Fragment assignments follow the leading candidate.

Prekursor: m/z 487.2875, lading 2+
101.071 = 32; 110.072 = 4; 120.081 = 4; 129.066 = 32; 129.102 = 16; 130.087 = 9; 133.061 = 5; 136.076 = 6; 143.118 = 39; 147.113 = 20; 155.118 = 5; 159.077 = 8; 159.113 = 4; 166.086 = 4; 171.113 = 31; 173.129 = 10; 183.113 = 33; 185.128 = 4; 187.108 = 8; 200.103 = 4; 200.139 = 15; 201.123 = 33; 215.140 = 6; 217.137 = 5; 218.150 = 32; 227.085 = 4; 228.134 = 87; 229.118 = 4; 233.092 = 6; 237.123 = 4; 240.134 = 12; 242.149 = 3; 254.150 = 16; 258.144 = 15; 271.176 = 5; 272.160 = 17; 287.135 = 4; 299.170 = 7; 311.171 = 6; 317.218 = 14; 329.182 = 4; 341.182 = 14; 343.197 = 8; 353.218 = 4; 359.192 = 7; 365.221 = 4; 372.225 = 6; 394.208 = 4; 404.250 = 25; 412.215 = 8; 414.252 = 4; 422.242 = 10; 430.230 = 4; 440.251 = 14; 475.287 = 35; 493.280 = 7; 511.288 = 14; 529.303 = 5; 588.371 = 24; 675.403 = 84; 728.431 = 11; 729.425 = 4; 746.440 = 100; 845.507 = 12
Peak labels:
- 147.113: y1 +K
- 218.150: y2 +A
- 317.218: y3 +V
- 404.250: y4 +S
- 475.287: y5 +A
- 588.371: y6 +L
- 675.403: y7 +S
- 746.440: y8 +A
- 845.507: y9 +V
- 129.066: b2 +GA
- 228.134: b3 +V
- 299.170: b4 +A
- 129.102: y1-H2O
- 130.087: y1-NH3
- 201.123: y2-NH3
- 728.431: y8-H2O
- 414.252: y9-H2O++
- 101.071: a2
- 200.139: a3
- 271.176: a4
- 143.118: AV-CO internal
- 159.077: AS internal
- 159.113: SV-CO internal
- 171.113: AV internal
- 185.128: LA internal
- 187.108: SV internal
- 240.134: VAS-H2O internal
- 242.149: AVA internal
- 254.150: ASL-H2O internal
- 258.144: VAS internal
- 272.160: ASL internal
- 329.182: AVAS internal
- 343.197: ASLA internal
- 359.192: SLAS internal
Ranked matches:
1) GAVASLASVAK (confidence 99%)
Modifications: none
Error: +0.1 ppm
Bonds covered: 9 of 10
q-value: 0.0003

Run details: Enzyme: trypsin. Fragmentation was carried out by HCD, with Q Exactive HF as the instrument.